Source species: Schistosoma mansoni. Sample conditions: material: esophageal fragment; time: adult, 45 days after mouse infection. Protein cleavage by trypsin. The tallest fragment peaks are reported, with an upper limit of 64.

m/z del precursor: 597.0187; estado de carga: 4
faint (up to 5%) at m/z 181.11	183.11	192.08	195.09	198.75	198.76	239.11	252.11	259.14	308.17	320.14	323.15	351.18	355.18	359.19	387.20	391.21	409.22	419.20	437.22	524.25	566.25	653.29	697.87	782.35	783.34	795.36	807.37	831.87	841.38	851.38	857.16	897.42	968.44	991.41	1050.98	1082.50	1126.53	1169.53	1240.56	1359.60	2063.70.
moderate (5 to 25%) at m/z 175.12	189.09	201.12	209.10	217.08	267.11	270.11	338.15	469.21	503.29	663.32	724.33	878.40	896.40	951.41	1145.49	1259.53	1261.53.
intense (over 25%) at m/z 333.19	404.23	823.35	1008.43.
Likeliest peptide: ASEVAHEATMVNHGQC(+57.02)C(+57.02)VAGTR
Posterior probability: 98%
Could also be: nothing close
Modified residues: carbamidomethylation on C16 and carbamidomethylation on C17 | Elemental formula: C94H153N33O34S3 | Calculated mass: 2384.0420 Da | Precursor error: +1.6 ppm | Backbone bonds with an ion: 12 of 21 | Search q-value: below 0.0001 | Protein: Aldehyde dehydrogenase,putative (G4LWI3) | Position in protein: 277-298 | Measured neutral mass: 2384.046 Da
Peaks accounted for:
1008.43  y9
404.23  y4
823.35  y7
333.19  y3
503.29  y5
951.41  y8
1145.49  y10
1259.53  y11
209.10  internal-AH
663.32  y6
175.12  y1
724.33  b7
270.11  b3-H2O
217.08  internal-SE
878.40  b9-H2O
338.15  internal-AHE
267.11  internal-HE
189.09  internal-SE-CO
181.11  internal-AH-CO
991.41  b18++
308.17  internal-VAH
795.36  b8
437.22  internal-EVAH
195.09  internal-HG
259.14  y2-NH3
252.11  internal-NH
320.14  internal-AHE-H2O
1126.53  b11
387.20  y4-NH3
239.11  internal-HE-CO
1240.56  b12
323.15  internal-HGQ
351.18  internal-VNH